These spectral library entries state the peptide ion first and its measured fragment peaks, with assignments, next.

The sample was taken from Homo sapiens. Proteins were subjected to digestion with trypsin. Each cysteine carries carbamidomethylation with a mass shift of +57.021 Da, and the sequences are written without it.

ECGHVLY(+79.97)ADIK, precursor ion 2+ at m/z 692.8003
- 260.1983|15 = y2
- 355.1171|5 = int CGH
- 375.2202|5 = y3
- 439.1627|7
- 446.2632|5 = y4
- 446.2758|7
- 499.2367|6
- 519.7521|7 = y8^2
- 548.7620|9
- 565.2148|6 = b5-H2O
- 580.1232|7
- 583.2308|5 = b5
- 584.2371|11
- 591.7405|8
- 628.7829|10
- 635.2538|8
- 635.2662|9
- 643.8126|10 = parent-H3PO4^2
- 649.1676|6
- 650.2624|6
- 664.3387|8
- 674.7903|11
- 675.2854|11
- 676.3378|9
- 678.3395|5
- 683.7964|100 = parent-H2O^2
- 683.8226|5
- 689.2838|5 = y5
- 689.3045|5
- 697.3768|5
- 734.3301|6
- 782.8616|8
- 790.3520|5
- 802.3706|36 = y6
- 901.4385|12 = y7
- 921.3250|6 = b7-H2O
- 1095.5157|10 = y9
- 1125.4012|11 = b9
- 1220.4846|5 = b10-H2O
- 1238.4926|11 = b10
Chance of being right: 0.99

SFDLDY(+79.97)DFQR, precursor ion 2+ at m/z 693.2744
- 264.1020|11
- 298.1352|16
- 303.1735|16 = y2
- 350.1319|38 = b3
- 361.0790|32
- 488.4899|27
- 519.2053|32
- 527.1025|19
- 532.2469|11
- 565.2828|19 = y4
- 579.3435|19
- 595.2595|21
- 659.2867|26
- 659.2943|15
- 666.7509|34
- 678.1774|17
- 678.2906|19
- 682.3079|26
- 691.1644|13
- 730.3276|15
- 808.3022|55 = y5
- 842.3613|16
- 906.3125|22 = y6-NH3
- 923.3100|23
- 923.3220|31
- 923.3310|14 = y6
- 924.3723|21
- 956.4195|100
- 956.4957|19
- 959.4508|11
- 992.4559|24
- 1027.4681|17
- 1028.4526|14
- 1028.4747|20
- 1036.4153|30 = y7
- 1036.4249|16
- 1037.4203|35 = y7 isotope
- 1151.4596|51 = y8
- 1183.5035|17
- 1184.4955|18
Chance of being right: 0.99